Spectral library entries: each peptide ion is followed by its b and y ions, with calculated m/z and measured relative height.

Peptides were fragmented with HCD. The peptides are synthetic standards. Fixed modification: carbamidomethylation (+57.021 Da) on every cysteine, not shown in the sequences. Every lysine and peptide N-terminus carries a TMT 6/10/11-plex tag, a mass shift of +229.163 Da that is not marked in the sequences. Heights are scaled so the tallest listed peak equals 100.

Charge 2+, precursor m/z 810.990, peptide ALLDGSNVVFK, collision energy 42
301.207=100 b1;
376.276=44 y1;
414.291=63 b2;
523.344=38 y2;
527.375=19 b3;
622.413=17 y3;
642.402=39 b4;
699.424=7 b5;
721.481=5 y4;
786.456=10 b6;
835.524=2 y5;
900.499=25 b7;
922.556=1 y6;
979.577=7 y7;
999.567=11 b8;
1094.604=3 y8;
1098.636=4 b9;
1207.688=2 y9;
1320.772=1 y10

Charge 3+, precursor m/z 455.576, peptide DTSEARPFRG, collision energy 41
232.140=5 y2;
238.634=8 y4^2+;
316.685=1 y5^2+;
345.197=26 b1;
352.204=41 y6^2+;
379.209=15 y3;
416.725=1 y7^2+;
445.232=11 b6^2+;
460.241=11 y8^2+;
476.262=100 y4;
493.759=2 b7^2+;
510.765=25 y9^2+;
533.277=36 b3;
567.293=3 b8^2+;
662.319=34 b4;
733.357=7 b5

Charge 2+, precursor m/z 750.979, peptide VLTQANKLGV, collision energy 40
329.239=100 b1;
442.323=47 b2;
543.370=30 b3;
607.387=34 b7^2+;
645.450=14 y4;
663.929=19 b8^2+;
671.429=32 b4;
692.440=8 b9^2+;
759.493=24 y5;
830.530=21 y6;
856.509=14 b6;
958.588=12 y7;
1059.636=27 y8;
1172.720=22 y9

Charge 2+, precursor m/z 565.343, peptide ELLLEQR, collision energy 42
175.119=64 y1;
303.178=94 y2;
359.213=57 b1;
432.220=5 y3;
472.297=79 b2;
545.304=8 y4;
585.381=100 b3;
658.388=9 y5;
698.465=40 b4;
771.472=21 y6;
827.508=22 b5

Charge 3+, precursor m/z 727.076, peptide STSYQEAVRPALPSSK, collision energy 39
317.202=31 b1;
324.200=4 y4^2+;
376.276=27 y1;
418.250=19 b2;
463.308=21 y2;
505.282=54 b3;
542.837=2 y8^2+;
550.340=21 y3;
592.372=2 y9^2+;
626.330=7 b9^2+;
627.890=7 y10^2+;
647.393=100 y4;
668.345=44 b4;
674.857=1 b10^2+;
692.411=2 y11^2+;
710.375=8 b11^2+;
756.441=4 y12^2+;
760.477=12 y5;
766.917=2 b12^2+;
796.404=40 b5;
831.514=5 y6;
837.972=3 y13^2+;
902.476=1 b15^2+;
925.446=48 b6;
928.567=28 y7;
932.012=3 y15^2+;
996.484=35 b7;
1095.552=13 b8;
1348.706=5 b10;
1383.816=2 y11;
1511.874=2 y12

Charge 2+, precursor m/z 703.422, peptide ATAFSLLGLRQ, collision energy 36
147.076=25 y1;
301.207=83 b1;
303.178=13 y2;
402.255=47 b2;
416.262=6 y3;
467.279=7 y8^2+;
473.283=65 y4;
586.367=18 y5;
620.361=39 b4;
630.387=100 b10^2+;
699.451=14 y6;
707.393=86 b5;
786.483=24 y7;
820.477=70 b6;
933.561=61 b7;
990.582=41 b8;
1004.589=25 y9;
1103.666=13 b9;
1105.636=49 y10

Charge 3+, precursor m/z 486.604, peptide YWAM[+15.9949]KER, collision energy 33
175.119=100 y1;
304.162=5 y2;
331.213=14 y3^2+;
393.234=23 b1;
533.289=9 y6^2+;
577.825=14 b5^2+;
579.313=18 b2;
642.347=32 b6^2+;
650.350=41 b3

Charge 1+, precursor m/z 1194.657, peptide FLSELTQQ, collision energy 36
147.076=2 y1;
275.135=2 y2;
377.239=66 b1;
490.323=43 b2;
577.355=43 b3;
706.397=100 b4;
819.481=36 b5;
920.529=15 b6;
1048.588=5 b7

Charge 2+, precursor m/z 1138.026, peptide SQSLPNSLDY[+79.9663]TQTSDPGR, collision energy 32
175.119=5 y1;
317.202=3 b1;
329.193=100 y3;
444.220=1 y4;
445.261=6 b2;
531.252=1 y5;
532.293=11 b3;
632.300=2 y6;
645.377=25 b4;
760.358=1 y7;
856.473=2 b6;
943.505=2 b7;
1056.589=2 b8;
1104.436=4 y9;
1171.616=7 b9;
1419.579=1 y12;
1630.674=7 y14;
1946.858=8 b15

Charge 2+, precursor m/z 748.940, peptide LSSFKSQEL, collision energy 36
132.102=2 y1;
343.254=63 b1;
430.286=28 b2;
511.326=43 b5^2+;
517.318=19 b3;
554.842=29 b6^2+;
618.871=55 b7^2+;
664.387=16 b4;
683.393=100 b8^2+;
833.493=18 y5;
980.561=10 y6;
1021.645=3 b5;
1067.593=14 y7;
1154.625=39 y8

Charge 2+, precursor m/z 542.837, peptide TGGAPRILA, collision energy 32
203.139=29 y2;
316.223=2 y3;
331.218=30 b1;
385.230=100 b6^2+;
388.239=7 b2;
445.261=8 b3;
498.314=83 b8^2+;
516.298=77 b4;
569.377=13 y5;
640.414=3 y6;
697.436=6 y7;
754.457=34 y8

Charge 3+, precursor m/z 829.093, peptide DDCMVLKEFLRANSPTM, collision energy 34
150.058=10 y1;
345.197=50 b1;
348.159=40 y3;
460.224=70 b2;
620.255=20 b3;
660.856=20 b7^2+;
725.378=40 b8^2+;
751.295=30 b4;
761.916=10 y11^2+;
798.912=20 b9^2+;
818.458=10 y12^2+;
850.364=30 b5;
855.454=20 b10^2+;
889.456=10 y8;
933.513=20 y14^2+;
963.448=10 b6;
1013.528=30 y15^2+;
1026.045=20 b13^2+;
1036.524=10 y9;
1069.561=20 b14^2+;
1071.041=20 y16^2+;
1165.567=100 y10

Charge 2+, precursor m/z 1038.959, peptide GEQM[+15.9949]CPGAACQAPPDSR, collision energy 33
175.119=8 y1;
262.151=100 y2;
287.192=5 b1;
377.178=2 y3;
416.234=18 b2;
474.231=5 y4;
544.293=17 b3;
571.283=42 y5;
642.321=11 y6;
691.328=4 b4;
770.379=3 y7;
851.359=7 b5;
930.410=6 y8;
1001.447=7 y9;
1005.433=2 b7;
1072.484=3 y10;
1076.470=4 b8;
1129.505=4 y11;
1147.507=4 b9;
1226.558=37 y12;
1307.538=2 b10;
1386.589=10 y13;
1435.597=4 b11;
1506.634=6 b12;
1815.766=3 b15

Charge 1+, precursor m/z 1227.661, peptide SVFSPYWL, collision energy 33
317.202=32 b1;
318.181=10 y2;
416.271=55 b2;
563.339=69 b3;
578.297=7 y4;
650.371=100 b4;
747.424=4 b5;
910.487=33 b6;
1096.567=11 b7